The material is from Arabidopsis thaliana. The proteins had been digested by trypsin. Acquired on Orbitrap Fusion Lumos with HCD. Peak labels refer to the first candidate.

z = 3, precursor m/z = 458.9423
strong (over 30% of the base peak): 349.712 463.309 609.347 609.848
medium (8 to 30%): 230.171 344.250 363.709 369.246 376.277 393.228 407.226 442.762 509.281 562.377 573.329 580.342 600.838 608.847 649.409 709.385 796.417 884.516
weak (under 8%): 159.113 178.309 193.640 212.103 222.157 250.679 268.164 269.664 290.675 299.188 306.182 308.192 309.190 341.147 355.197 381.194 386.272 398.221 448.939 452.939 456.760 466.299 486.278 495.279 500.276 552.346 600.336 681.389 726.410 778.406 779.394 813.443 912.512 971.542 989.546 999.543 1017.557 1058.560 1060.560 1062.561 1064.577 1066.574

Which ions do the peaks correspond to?
- y1, 376.277
- y2, 463.309
- y3, 562.377
- y4, 649.409
- y7, 989.546
- y7^2+, 495.279
- b1, 386.272
- b1^2+, 193.640
- b3^2+, 299.188
- b4, 726.410
- b4^2+, 363.709
- b5, 813.443
- b5^2+, 407.226
- b6, 912.512
- b6^2+, 456.760
- b7, 999.543
- b7^2+, 500.276
- y7-H2O, 971.542
- b2-NH3, 466.299
- b3-NH3, 580.342
- b3-NH3^2+, 290.675
- b4-NH3, 709.385
- b4-NH3^2+, 355.197
- b5-NH3, 796.417
- b5-H2O^2+, 398.221
- a6, 884.516
- prec-H2O^3+, 452.939
- int(PN), 212.103
- int(PNE), 341.147
- cleaved tag, 230.171

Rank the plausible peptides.
[TMT6plex]-RPNESVSK[TMT6plex] (prob. 99%)

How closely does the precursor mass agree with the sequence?
Referenced to the computed m/z of 458.9417, the error is +1.3 ppm.

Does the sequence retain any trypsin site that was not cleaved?
None present.